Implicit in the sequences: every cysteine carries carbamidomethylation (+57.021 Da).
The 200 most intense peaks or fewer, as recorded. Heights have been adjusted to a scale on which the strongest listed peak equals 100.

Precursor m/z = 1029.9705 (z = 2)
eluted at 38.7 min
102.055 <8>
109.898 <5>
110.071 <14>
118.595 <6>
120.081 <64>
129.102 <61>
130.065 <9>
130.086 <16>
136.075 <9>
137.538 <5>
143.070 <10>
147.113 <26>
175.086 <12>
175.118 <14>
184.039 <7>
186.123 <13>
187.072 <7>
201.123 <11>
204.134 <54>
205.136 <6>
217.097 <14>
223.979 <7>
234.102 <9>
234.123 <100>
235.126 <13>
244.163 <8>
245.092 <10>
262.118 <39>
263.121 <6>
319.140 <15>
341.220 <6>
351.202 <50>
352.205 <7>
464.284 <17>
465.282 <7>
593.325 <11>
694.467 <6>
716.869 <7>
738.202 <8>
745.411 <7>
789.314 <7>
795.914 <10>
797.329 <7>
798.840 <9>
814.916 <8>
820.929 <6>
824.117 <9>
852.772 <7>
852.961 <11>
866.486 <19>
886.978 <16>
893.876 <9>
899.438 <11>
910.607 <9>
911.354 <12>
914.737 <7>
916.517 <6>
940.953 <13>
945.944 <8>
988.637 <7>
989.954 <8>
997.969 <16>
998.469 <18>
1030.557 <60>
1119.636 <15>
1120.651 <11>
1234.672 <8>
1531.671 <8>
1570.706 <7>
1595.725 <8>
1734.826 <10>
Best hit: NFGEDM(+15.99)DDERLKELFGK, 0.99
Mods: oxidation on M6
Formula: C88H135N23O32S
Monoisotopic mass: 2057.9364 Da
Precursor error: -4.8 ppm
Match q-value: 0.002
Protein match: Polyadenylate-binding protein 1 (Pabpc1, P29341)
Organism: Mus musculus
Order not fixed by the main ion series: N1-F2, E4-D7, E9-K12
Fragment annotation: 147.113 is y1 +K; 204.134 is y2 +G; 351.202 is y3 +F; 464.284 is y4 +L; 593.325 is y5 +E; 1119.636 is y9; 1234.672 is y10 +D; 262.118 is b2 +NF; 319.140 is b3 +G; 129.102 is y1-H2O; 130.086 is y1-NH3; 186.123 is y2-H2O; 245.092 is b2-NH3; 1531.671 is b13-CH4SO; 789.314 is b13-H2O²⁺; 234.123 is a2; 997.969 is precursor-CH4SO²⁺; 187.072 is internal-GE; 102.055 is imm. E; 120.081 is imm. F; 205.136 is y2 M+1; 235.126 is a2 M+1; 263.121 is b2 M+1; 352.205 is y3 M+1; 998.469 is precursor-CH4SO²⁺ M+1

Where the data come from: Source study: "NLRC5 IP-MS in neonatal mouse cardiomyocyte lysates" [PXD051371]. Taxonomy: Mus musculus. Neonatal mouse cardiomyocyte lysates were immunoprecipitated with an anti-NLRC5 antibody or control IgG to identify NLRC5-interacting proteins. Runs appear to come from two cell conditions, likely a negative control and NLRC5 overexpression. Proteins were digested with trypsin. Precursors were fragmented using HCD; instrument: Q Exactive HF.